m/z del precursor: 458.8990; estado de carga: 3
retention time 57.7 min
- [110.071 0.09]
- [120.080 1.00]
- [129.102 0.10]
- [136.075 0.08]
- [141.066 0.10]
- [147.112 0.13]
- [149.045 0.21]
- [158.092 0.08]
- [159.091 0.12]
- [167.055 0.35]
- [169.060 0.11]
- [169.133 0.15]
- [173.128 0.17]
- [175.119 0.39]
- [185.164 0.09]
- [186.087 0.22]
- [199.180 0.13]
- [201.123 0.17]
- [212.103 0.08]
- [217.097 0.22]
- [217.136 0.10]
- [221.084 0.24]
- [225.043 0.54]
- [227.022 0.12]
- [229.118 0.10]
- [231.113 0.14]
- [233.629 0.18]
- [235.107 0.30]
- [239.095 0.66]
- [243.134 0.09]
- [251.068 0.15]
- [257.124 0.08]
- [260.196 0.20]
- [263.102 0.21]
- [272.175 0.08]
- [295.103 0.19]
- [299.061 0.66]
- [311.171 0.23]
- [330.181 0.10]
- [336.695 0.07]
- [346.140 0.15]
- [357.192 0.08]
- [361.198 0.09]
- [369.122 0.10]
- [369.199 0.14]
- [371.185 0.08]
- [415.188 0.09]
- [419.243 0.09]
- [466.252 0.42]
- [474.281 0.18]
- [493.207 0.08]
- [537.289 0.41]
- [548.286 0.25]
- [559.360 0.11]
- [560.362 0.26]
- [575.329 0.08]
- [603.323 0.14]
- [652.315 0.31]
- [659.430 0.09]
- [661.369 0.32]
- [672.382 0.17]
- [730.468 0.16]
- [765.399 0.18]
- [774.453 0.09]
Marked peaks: 175.119 = y1 | 369.199 = y3 | 466.252 = y4 | 233.629 = y4 2+ | 537.289 = y5 | 652.315 = y6 | 765.399 = y7 | 263.102 = b2 | 158.092 = y1-NH3 | 548.286 = y10-NH3 2+ | 493.207 = b4-H2O | 235.107 = a2 | 110.071 = imm H | 120.080 = imm F
Candidate: FDFTVIDAPGHR (secure, 99%)
Mods: none; Elemental formula: C63H91N17O18; Share of listed intensity explained: 32%; Measured neutral mass: 1373.675 Da; Residues whose order the peaks leave open: F1-D2, F3-V5, G10-H11

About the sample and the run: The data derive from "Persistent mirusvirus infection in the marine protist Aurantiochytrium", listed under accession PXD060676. Recorded for this sample: organism: Aurantiochytrium limacinum; strain: ATCC MYA-1381. Peptides were produced with trypsin as the protease. Instrument: Orbitrap Fusion Lumos, HCD.